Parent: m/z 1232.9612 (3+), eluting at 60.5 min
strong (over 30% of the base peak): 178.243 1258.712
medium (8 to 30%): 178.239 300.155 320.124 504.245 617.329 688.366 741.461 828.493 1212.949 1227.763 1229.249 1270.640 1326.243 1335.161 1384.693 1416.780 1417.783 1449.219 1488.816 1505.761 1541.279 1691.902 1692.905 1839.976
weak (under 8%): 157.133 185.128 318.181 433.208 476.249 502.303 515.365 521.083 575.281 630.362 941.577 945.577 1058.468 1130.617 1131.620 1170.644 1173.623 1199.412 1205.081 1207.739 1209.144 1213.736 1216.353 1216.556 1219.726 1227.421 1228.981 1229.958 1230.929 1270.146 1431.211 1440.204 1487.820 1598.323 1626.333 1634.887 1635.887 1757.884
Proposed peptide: LADFGLAIEVQGDQQAW(+15.99)FGFAGTPGYLSPEVLRK - very weak, 35% / another sequence or form - moderate, 65%
Measured neutral mass: 3695.862 Da
Peaks accounted for:
157.13 → a(2)
185.13 → b(2)
300.16 → b(3)
318.18 → internal-FGL
320.12 → internal-DFG
433.21 → internal-DFGL
476.25 → a(5)
504.25 → b(5)
515.37 → y(4)
617.33 → b(6)
688.37 → b(7)
741.46 → y(6)
828.49 → y(7)
941.58 → y(8)
1258.71 → y(11)
1270.64 → y(23)(2+)
1416.78 → y(13)
1417.78 → y(13) 13C
1440.20 → y(26)-NH3(2+)
1487.82 → y(14)
1634.89 → y(15)
1635.89 → y(15) 13C
1691.90 → y(16)
1692.91 → y(16) 13C

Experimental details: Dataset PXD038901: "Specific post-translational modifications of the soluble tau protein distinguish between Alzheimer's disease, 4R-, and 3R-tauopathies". The sample derives from Homo sapiens. Sample details: material: post mortem brain cortex. The protease used was trypsin. Peptides were fragmented with HCD and the spectra were recorded on Orbitrap Fusion Lumos.